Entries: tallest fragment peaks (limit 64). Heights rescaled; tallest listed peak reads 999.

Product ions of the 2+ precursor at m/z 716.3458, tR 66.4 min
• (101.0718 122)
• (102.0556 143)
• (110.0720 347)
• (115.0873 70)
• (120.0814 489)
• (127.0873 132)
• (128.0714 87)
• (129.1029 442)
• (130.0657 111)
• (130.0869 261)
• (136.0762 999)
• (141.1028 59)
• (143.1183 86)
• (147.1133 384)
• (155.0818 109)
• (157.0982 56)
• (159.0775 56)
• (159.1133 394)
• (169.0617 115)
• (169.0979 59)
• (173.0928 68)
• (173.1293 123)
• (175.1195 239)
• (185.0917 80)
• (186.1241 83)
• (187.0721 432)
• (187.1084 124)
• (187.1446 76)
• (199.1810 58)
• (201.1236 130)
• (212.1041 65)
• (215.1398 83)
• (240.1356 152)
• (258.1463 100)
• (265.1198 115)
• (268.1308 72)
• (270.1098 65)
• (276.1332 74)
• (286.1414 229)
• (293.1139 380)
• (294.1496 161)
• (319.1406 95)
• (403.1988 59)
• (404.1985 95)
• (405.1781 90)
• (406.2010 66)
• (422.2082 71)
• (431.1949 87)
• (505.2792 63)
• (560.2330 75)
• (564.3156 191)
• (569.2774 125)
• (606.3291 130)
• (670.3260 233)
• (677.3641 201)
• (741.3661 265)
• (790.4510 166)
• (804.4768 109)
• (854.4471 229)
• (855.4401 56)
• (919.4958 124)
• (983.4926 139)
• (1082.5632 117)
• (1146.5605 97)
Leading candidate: EGVYELATFQM[+15.9949]K - near certain, 99%
Error: +1.3 ppm
Observed mass: 1430.677 Da
Peak identities: imm(Q) at 101.0718, a1 at 102.0556, imm(F) at 120.0814, y1-H2O at 129.1029, y1-NH3 at 130.0869, imm(Y) at 136.0762, y1 at 147.1133, int AT-H2O at 155.0818, int GV at 157.0982, a2 at 159.0775, b2-H2O at 169.0617, int AT at 173.0928, b2 at 187.0721, a3 at 258.1463, int YE-CO at 265.1198, b3-H2O at 268.1308, int FQ at 276.1332, b3 at 286.1414, int YE at 293.1139, y2 at 294.1496, y3-H2O at 404.1985, y3-NH3 at 405.1781, int YEL at 406.2010, y3 at 422.2082, b4-H2O at 431.1949, y4-CH4SO at 505.2792, b5-H2O at 560.2330, y4 at 569.2774, y5-CH4SO at 606.3291, y5 at 670.3260, y6-CH4SO at 677.3641, y6 at 741.3661, y7-CH4SO at 790.4510, y7 at 854.4471, y8-CH4SO at 919.4958, y8 at 983.4926, y9-CH4SO at 1082.5632, y9 at 1146.5605

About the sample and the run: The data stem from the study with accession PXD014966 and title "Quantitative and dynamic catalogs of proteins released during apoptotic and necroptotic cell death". Organism: Homo sapiens. Recorded for this sample: time: 7 h; method: label-free. The proteins had been digested by trypsin. Ion dissociation was performed by HCD.